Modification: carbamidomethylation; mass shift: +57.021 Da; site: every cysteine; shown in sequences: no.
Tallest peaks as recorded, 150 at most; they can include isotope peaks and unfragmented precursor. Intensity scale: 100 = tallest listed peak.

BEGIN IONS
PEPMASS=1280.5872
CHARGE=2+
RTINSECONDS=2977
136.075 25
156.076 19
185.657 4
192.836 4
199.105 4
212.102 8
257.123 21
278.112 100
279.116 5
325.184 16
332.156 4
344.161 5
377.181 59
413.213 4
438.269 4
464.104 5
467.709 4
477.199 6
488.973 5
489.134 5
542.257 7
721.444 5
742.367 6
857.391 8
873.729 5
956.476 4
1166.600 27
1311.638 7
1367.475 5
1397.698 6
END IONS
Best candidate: YNVYPTYDFACPIVDSIEGVTH (confident)
Modified residues: only the fixed ones
Formula: C117H166N26O37S
Monoisotopic mass: 2559.1628 Da
Intensity explained: 75%
Backbone bonds with an ion: 9 of 21
Precursor neutral mass: 2559.160 Da
Stretches of unproven order: Y1-N2, Y4-C11, P12-V14, S16-I17, G19-V20
Explained peaks: 278.112 (b2+); 377.181 (b3+); 1166.600 (y11+); 136.075 (Imm-Y); 257.123 (y2+); 156.076 (y1+); 857.391 (y8+); 542.257 (y5+); 477.199 (internal PTYD); 742.367 (y7+); 279.116 (b2+ 13C); 413.213 (y4+); 199.105 (internal PT)

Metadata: The biological material was derived from Homo sapiens. Fragmentation mode: HCD.